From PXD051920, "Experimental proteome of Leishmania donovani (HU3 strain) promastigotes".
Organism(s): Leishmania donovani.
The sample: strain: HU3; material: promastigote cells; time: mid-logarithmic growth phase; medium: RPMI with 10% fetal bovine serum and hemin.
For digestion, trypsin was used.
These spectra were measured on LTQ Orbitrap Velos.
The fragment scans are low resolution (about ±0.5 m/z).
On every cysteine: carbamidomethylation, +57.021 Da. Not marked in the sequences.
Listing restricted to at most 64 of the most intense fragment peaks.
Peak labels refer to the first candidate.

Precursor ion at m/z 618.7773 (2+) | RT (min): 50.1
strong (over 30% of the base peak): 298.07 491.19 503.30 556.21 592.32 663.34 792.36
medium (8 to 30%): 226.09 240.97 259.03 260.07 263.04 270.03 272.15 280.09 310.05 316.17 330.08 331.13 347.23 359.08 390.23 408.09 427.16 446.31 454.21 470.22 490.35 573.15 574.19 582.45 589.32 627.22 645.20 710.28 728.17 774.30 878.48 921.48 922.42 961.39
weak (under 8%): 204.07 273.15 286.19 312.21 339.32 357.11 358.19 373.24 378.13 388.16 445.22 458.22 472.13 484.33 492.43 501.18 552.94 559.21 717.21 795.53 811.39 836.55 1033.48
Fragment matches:
- y2 +GK, 204.07
- y4 +DA, 390.23
- y5 +T, 491.19
- y6 +T, 592.32
- y7 +A, 663.34
- y8 +E, 792.36
- y9 +E, 921.48
- b2 +EW, 316.17
- b3 +E, 445.22
- b4 +E, 574.19
- b5 +A, 645.20
- b9, 1033.48
- y4-NH3, 373.24
- b2-H2O, 298.07
- b3-H2O, 427.16
- b4-H2O, 556.21
- b5-H2O, 627.22
Match: EWEEATTDAGK, almost certain, 99%
Modified residues: none | Formula: C52H77N13O22 | Calculated monoisotopic mass: 1235.5306 Da | Error: +7.6 ppm | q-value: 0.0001 | Order not fixed by the main ion series: E1-W2, D8-A9, G10-K11